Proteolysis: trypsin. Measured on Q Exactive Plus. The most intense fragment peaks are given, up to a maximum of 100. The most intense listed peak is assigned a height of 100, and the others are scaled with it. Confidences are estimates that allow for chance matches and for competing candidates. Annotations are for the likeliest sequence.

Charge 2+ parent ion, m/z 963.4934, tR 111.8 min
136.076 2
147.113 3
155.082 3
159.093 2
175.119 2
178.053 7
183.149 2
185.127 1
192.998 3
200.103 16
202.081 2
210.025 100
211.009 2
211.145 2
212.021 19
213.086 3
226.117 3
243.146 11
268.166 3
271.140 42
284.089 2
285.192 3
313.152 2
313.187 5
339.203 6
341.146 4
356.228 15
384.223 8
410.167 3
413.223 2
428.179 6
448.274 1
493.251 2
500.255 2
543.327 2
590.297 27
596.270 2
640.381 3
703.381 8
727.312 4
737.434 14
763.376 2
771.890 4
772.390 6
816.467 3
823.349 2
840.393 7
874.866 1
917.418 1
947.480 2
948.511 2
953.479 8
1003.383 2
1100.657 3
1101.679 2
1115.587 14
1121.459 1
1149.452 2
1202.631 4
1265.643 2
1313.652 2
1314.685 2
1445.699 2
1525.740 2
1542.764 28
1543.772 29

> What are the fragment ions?
147.11 is y1, 200.10 is b3, 243.15 is a4, 271.14 is b4, 313.15 is internal QSP, 313.19 is internal GAAI, 341.15 is internal PDQ, 356.23 is a5, 384.22 is b5, 413.22 is internal PAMI, 428.18 is internal PDQS, 493.25 is y4, 590.30 is y5, 596.27 is internal PDQSPA, 703.38 is y6, 763.38 is y14-NH3^2, 771.89 is y14^2, 772.39 is y14^2 isotope, 816.47 is y7, 1115.59 is y10, 1202.63 is y11, 1313.65 is y12-NH3, 1445.70 is y13, 1525.74 is y14-NH3, 1542.76 is y14, 1543.77 is y14 isotope

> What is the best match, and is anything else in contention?
AGAAIPDQSPAMIIPSQMK - 0.99

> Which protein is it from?
Actin-related protein 7 (ARP7, Q8L4Y5), residues 15 to 33; it is shared, with other genes numbering 1.